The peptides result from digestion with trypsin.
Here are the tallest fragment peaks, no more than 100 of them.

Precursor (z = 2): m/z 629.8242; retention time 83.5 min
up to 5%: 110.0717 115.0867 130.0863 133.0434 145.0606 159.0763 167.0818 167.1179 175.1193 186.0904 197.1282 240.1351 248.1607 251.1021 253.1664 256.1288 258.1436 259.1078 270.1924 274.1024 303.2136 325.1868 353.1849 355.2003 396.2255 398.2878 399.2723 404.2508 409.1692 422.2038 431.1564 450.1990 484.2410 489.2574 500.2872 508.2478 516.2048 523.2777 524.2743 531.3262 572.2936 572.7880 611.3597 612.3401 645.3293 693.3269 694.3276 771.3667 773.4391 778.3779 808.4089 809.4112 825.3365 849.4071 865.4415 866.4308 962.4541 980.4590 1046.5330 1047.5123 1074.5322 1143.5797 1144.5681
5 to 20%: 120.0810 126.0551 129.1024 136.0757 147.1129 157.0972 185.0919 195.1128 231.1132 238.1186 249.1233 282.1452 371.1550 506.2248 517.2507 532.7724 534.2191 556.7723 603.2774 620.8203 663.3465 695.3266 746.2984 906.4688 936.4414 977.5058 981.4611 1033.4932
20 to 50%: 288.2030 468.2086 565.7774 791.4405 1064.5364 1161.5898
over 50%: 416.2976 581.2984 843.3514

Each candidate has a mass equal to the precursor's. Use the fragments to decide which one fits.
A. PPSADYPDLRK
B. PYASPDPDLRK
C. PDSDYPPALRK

It's A: PPSADYPDLRK. Matched b and y ions: 19 for A, 8 for B and 7 for C.

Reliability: near certain
Fragment matches:
mz,ion
147.11,y1
303.21,y2
416.30,y3
531.33,y4
791.44,y6
396.23,y6^2
906.47,y7
977.51,y8
489.26,y8^2
1064.54,y9
532.77,y9^2
1161.59,y10
581.30,y10^2
195.11,b2
282.15,b3
353.18,b4
468.21,b5
843.35,b8
556.77,b10^2
129.10,y1-H2O
130.09,y1-NH3
398.29,y3-H2O
399.27,y3-NH3
1046.53,y9-H2O
1047.51,y9-NH3
1143.58,y10-H2O
1144.57,y10-NH3
572.29,y10-H2O^2
572.79,y10-NH3^2
450.20,b5-H2O
825.34,b8-H2O
167.12,a2
325.19,a4
620.82,precursor-H2O^2
157.10,internal PS-CO
159.08,internal SA
167.08,internal PS-H2O
185.09,internal PS
238.12,internal PSA-H2O
256.13,internal PSA
270.19,internal LR
274.10,internal SAD
371.16,internal PSAD
534.22,internal PSADY
136.08,imm(Y)